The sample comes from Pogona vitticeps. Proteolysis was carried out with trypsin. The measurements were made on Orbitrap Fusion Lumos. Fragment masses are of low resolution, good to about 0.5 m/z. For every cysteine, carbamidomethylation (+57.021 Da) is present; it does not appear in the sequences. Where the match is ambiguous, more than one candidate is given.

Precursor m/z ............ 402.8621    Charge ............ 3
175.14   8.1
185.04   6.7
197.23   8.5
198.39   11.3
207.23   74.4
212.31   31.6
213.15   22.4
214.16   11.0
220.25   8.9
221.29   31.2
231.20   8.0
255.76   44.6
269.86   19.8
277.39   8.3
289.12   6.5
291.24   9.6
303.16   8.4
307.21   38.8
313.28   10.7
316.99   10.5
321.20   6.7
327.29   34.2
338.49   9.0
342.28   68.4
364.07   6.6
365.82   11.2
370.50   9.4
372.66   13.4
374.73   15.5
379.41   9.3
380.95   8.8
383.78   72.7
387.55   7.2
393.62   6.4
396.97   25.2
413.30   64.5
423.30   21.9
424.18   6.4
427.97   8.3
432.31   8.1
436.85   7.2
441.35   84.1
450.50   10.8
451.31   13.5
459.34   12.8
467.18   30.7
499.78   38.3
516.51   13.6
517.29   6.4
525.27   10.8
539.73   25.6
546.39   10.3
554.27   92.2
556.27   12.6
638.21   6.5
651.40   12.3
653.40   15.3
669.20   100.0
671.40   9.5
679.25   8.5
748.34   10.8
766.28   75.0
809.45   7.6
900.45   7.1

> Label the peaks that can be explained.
{"307.21": "y2 +CK", "467.18": "y3 +C", "554.27": "y4 +S", "669.20": "y5 +D", "766.28": "y6 +P", "383.78": "y6++", "342.28": "b3 +GRK", "441.35": "b4 +V", "221.29": "b4++", "269.86": "b5++ +P", "653.40": "b6 +D", "327.29": "b6++", "900.45": "b8 +SC", "289.12": "y2-H2O", "748.34": "y6-H2O", "423.30": "b4-H2O", "396.97": "parent-H2O+++"}

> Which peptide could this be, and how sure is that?
GRKVPDSCCK
Est. probability: 99%

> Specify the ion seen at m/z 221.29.
The ion b4++ gives the peak at m/z 221.29; it corresponds to the first 4 residues (GRKV), charge 2+.